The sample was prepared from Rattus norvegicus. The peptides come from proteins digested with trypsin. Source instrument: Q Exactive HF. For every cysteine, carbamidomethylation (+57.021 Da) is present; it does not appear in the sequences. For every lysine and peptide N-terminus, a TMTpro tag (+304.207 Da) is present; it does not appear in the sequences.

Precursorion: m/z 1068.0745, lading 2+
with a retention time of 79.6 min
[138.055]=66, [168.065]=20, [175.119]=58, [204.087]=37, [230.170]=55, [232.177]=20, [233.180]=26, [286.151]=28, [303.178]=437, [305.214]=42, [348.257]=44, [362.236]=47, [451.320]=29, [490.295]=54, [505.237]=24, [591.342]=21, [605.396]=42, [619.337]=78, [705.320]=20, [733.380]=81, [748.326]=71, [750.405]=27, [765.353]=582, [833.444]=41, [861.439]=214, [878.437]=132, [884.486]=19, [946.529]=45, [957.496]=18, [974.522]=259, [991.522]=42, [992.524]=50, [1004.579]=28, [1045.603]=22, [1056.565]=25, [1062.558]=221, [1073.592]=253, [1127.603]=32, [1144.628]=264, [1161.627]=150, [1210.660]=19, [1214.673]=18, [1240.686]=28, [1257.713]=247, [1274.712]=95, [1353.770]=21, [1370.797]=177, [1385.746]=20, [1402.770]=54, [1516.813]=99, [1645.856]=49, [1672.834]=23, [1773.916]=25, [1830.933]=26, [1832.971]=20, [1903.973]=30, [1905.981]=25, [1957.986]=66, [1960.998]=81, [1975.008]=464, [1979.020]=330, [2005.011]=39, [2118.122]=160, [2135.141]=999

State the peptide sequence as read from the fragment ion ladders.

With m/z 1068.0745 and charge 2+, the precursor has a neutral mass of 2134.134 Da.

In the y series, reading runs from the C-terminus and begins at water plus a proton (19.018):
y1 175.119: +156.101 = R
y2 303.178: +128.059 = Q
y4 505.237: +202.059 = possibly A + M, or D + S (order not shown)
y6 765.353: +260.116 = possibly L/I + M(+15.99), or P + Y (order not shown)
y7 878.437: +113.084 = L/I
y8 991.522: +113.085 = L/I
y9 1062.558: +71.036 = A
y10 1161.627: +99.069 = V
y11 1274.712: +113.085 = L/I
y12 1402.770: +128.058 = Q
y13 1516.813: +114.043 = N
y14 1645.856: +129.043 = E
y15 1773.916: +128.060 = Q
Step from the last y ion to MH+: 361.23 = G with the terminal +304.21

b series, read from the N-terminus, beginning at a proton (1.007):
b1 362.236: +361.229 = G with the terminal +304.21
b2 490.295: +128.059 = Q
b3 619.337: +129.042 = E
b4 733.380: +114.043 = N
b5 861.439: +128.059 = Q
b6 974.522: +113.083 = L/I
b7 1073.592: +99.070 = V
b8 1144.628: +71.036 = A
b9 1257.713: +113.085 = L/I
b10 1370.797: +113.084 = L/I
b(n) 1832.971: +462.174 = a stretch of undetermined residues
From the end of the b ladder to the whole peptide (MH+, less water): 284.16 = possibly Q + R (order not shown)

These steps get as far as GQENQLVALL(260.116 Da)(202.059 Da)QR, leaving the gaps open. Leu and Ile weigh the same, so both are written L.

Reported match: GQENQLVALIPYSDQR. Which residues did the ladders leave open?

260.116 Da is PY, whose residues add up to 260.116.
202.059 Da is SD, whose residues add up to 202.059.
Peptide mass: 2134.134 Da (calculated).

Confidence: 99%
Interpreted peaks: y1 175.119, y2-17 286.151, y2 303.178, cleaved tag 305.214, b1 362.236, b2 490.295, y4 505.237, a3 591.342, b3 619.337, b4 733.380, y6-17 748.326, y6 765.353, a5 833.444, b5 861.439, y7 878.437, a6 946.529, b6-17 957.496, b6 974.522, y8 991.522, y8+i 992.524, a7 1045.603, b7-17 1056.565, y9 1062.558, b7 1073.592, b8-17 1127.603, b8 1144.628, y10 1161.627, b9-17 1240.686, b9 1257.713, y11 1274.712, b10-17 1353.770, b10 1370.797, y12-17 1385.746, y12 1402.770, y13 1516.813, y14 1645.856, y15 1773.916, b14 1832.971, prec 2135.141